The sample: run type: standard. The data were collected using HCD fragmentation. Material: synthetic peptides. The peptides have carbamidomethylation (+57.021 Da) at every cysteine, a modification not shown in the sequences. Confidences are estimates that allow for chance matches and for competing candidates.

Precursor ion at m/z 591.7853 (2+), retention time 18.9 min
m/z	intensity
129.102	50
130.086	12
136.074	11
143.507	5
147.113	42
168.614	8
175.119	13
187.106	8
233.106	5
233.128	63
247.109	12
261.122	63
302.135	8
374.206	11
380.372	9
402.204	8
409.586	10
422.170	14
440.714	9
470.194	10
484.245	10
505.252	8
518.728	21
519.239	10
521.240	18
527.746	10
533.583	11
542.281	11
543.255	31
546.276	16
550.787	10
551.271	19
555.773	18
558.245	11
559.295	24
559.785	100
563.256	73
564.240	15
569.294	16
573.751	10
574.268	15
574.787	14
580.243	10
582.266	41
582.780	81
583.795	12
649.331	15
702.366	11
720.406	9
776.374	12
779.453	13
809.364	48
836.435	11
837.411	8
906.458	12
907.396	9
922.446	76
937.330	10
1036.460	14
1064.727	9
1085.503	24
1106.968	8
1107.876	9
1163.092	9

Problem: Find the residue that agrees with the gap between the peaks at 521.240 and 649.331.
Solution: The gap is 128.091, which matches lysine (K), residue mass 128.095.

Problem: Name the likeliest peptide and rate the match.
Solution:
- PYICKVCDK (prob. 99%)

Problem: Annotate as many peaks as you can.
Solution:
582.780,parent-H2O²⁺
922.446,y(7)
233.128,a(2)
261.122,b(2)
129.102,y(1)-H2O
809.364,y(6)
147.113,y(1)
543.255,y(8)²⁺
1085.503,y(8)
518.728,b(8)²⁺
521.240,y(4)
649.331,y(5)
422.170,y(3)
1036.460,b(8)
130.086,y(1)-NH3
136.074,Imm-Y
374.206,b(3)

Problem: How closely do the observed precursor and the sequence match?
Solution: The expected m/z is 591.7859, making the error -1.1 ppm.

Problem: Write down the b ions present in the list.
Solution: b2, b3 and b8.